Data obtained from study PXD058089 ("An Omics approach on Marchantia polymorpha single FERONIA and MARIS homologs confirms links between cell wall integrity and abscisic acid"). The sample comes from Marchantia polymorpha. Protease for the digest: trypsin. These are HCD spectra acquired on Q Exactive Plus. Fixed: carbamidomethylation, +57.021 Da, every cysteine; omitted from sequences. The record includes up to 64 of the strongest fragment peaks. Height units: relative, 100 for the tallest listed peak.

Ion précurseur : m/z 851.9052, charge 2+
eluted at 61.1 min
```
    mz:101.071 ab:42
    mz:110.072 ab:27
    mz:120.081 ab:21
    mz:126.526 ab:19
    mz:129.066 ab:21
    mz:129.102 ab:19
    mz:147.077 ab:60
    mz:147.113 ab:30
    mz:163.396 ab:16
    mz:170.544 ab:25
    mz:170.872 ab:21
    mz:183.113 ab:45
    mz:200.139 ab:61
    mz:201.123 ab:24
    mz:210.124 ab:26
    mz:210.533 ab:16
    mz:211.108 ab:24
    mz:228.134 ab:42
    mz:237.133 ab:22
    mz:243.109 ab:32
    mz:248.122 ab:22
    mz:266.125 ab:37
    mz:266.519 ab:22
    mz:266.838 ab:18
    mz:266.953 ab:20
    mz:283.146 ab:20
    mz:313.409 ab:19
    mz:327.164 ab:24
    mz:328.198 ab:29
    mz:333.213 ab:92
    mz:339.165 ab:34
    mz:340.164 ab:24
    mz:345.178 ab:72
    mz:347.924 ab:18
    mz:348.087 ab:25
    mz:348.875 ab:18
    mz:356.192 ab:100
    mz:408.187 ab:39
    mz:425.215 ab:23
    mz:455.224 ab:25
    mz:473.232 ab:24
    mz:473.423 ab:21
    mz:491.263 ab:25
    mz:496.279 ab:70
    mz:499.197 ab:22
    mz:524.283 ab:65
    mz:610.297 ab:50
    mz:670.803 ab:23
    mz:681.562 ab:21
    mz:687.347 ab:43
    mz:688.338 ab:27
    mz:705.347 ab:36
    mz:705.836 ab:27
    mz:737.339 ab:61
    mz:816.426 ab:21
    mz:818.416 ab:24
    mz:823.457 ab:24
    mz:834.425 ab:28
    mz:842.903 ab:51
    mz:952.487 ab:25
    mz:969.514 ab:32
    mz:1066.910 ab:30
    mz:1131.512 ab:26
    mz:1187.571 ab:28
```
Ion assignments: 147.077 [y1] | 248.122 [y2] | 345.178 [y3] | 473.232 [y4] | 610.297 [y5] | 969.514 [y8] | 1187.571 [y10] | 228.134 [b2] | 356.192 [b3] | 129.066 [y1-H2O] | 327.164 [y3-H2O] | 455.224 [y4-H2O] | 952.487 [y8-NH3] | 210.124 [b2-H2O] | 211.108 [b2-NH3] | 339.165 [b3-NH3] | 499.197 [b4-NH3] | 670.803 [b11-H2O++] | 101.071 [a1] | 200.139 [a2] | 328.198 [a3] | 842.903 [p-H2O++] | 237.133 [internal-VH] | 266.125 [internal-HQ] | 110.072 [imm H] | 120.081 [imm F]
ID: QVQCAM(ox)FIVHQPTQ 0.99
PTMs: oxidation on M6
Monoisotopic mass: 1701.7967 Da
Share of listed intensity explained: 45%
Bonds covered: 9 of 13
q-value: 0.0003
Source protein: Ribulose bisphosphate carboxylase small subunit, chloroplastic (MpRBCS, A0A0H5BHG6)
Neutral mass: 1701.796 Da
Residues whose order the peaks leave open: Q1-V2, A5-M6, F7-V9